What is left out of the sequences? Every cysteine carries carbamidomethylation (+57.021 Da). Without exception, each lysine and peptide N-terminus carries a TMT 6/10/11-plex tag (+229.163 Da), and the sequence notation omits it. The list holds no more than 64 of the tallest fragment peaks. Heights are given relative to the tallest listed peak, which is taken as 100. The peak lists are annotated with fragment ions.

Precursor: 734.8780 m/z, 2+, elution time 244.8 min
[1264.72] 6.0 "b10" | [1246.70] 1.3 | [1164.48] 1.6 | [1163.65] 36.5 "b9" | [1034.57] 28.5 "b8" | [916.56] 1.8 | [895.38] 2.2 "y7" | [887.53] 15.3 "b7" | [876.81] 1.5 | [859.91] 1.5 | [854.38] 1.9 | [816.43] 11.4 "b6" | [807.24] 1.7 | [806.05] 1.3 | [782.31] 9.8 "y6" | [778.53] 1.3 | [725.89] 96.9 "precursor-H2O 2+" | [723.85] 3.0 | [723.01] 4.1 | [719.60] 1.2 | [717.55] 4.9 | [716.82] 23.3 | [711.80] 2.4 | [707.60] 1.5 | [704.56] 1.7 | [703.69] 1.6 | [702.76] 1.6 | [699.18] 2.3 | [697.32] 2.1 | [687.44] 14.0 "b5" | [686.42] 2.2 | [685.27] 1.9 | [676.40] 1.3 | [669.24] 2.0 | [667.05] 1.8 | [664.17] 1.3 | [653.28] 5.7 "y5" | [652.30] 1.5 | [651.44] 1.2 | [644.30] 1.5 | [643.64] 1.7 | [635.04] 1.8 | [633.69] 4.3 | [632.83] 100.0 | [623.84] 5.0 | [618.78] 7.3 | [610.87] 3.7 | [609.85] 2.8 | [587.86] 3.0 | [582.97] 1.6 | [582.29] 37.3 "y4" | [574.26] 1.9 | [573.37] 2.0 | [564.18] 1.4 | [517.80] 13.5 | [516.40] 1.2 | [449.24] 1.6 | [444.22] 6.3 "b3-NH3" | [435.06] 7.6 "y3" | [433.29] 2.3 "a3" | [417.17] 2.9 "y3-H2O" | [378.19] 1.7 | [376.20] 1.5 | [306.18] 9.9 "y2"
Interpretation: GSSLIEAFETW (confident)
Mods: only the fixed ones
Chemical formula: C65[13C]4H102N13[15N]O21
Theoretical neutral mass: 1467.7449 Da
Share of listed intensity explained: 56%
Cleavages seen: 7 of 10
Protein match: Dihydropyrimidinase (Dpys, Q63150)
Neutral mass: 1467.741 Da
Peptide ends: one end was not made by the enzyme
Residues the ladder does not order: G1-L4

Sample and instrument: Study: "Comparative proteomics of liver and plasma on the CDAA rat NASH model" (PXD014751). The sample originates from Rattus norvegicus. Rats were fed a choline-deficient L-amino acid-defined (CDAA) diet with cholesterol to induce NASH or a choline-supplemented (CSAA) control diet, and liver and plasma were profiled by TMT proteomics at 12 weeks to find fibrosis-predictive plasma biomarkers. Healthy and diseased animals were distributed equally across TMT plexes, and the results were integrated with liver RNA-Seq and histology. The sample: strain: Han Wistar (RjHan:WI); time: 12 weeks on diet; diet: CDAA and CSAA animals mixed in one TMT plex. Enzymatic digestion was performed using trypsin. Fragmentation by CID; spectra measured on Orbitrap Fusion Lumos. Expect fragment mass errors of up to 0.5 m/z.